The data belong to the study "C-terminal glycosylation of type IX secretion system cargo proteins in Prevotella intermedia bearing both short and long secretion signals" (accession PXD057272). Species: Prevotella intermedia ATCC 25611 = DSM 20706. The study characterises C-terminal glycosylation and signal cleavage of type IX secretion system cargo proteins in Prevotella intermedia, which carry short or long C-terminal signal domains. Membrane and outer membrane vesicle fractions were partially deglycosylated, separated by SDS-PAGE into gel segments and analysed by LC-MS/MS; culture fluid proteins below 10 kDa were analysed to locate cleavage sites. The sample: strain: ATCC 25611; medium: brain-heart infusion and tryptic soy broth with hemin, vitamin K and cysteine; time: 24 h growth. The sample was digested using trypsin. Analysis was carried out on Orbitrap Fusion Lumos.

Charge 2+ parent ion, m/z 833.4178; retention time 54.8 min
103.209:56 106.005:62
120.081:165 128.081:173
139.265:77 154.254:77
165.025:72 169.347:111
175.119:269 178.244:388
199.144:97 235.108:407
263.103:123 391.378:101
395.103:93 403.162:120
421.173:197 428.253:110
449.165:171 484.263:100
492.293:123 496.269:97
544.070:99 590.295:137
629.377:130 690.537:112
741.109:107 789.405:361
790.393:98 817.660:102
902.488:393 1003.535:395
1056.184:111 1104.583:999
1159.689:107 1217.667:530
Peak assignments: y1 at 175.119, y5 at 629.377, y6 at 789.405, y7 at 902.488, y8 at 1003.535, y9 at 1104.583, y10 at 1217.667, b4 at 449.165, a4 at 421.173, internal DF-CO at 235.108, internal DF at 263.103, imm. F at 120.081
Peptide: ADDFITTIC[+57.0215]NVIQR
Certainty: 0.99
Modifications: carbamidomethylation on C9; Formula: C71H116N20O24S; Intensity explained: 60%; Protein match: Fructose-1,6-bisphosphatase class 3 (fbp, A0A2D3L4N5); Stretches of unproven order: A1-F4, N10-Q13